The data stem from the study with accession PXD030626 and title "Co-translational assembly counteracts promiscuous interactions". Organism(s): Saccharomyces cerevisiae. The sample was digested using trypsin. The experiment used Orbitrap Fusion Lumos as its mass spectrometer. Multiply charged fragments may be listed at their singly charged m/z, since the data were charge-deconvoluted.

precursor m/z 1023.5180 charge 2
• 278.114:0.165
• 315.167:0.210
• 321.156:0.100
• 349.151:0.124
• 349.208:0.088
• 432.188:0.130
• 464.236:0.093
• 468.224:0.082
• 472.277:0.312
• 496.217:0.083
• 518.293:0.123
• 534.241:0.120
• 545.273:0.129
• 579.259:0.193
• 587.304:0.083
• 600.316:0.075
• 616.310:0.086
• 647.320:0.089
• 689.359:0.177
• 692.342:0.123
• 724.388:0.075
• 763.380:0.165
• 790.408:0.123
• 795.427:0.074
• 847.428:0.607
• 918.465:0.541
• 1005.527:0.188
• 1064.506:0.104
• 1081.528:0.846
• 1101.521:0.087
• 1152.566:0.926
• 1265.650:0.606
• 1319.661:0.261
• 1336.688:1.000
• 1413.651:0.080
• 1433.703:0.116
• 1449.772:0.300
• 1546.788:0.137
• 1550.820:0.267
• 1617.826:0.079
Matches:
  YGGAFTIALAYAGTGNNSAVK | confident, 99%
PTMs: none | Monoisotopic mass: 2045.0218 Da | Explained intensity: 75% | Bonds covered: 13 of 20 | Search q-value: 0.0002 | Species: Saccharomyces cerevisiae | Precursor neutral mass: 2045.021 Da | Order not shown by the fragments: Y1-G3, G15-N16, N17-K21
Peaks accounted for: 518.293 = y5 | 689.359 = y7 | 790.408 = y8 | 847.428 = y9 | 918.465 = y10 | 1081.528 = y11 | 1152.566 = y12 | 1265.650 = y13 | 1336.688 = y14 | 1449.772 = y15 | 1550.820 = y16 | 278.114 = b3 | 349.151 = b4 | 496.217 = b5 | 1064.506 = y11-NH3 | 1319.661 = y14-NH3 | 579.259 = b6-H2O | 692.342 = b7-H2O | 763.380 = b8-H2O | 321.156 = a4 | 468.224 = a5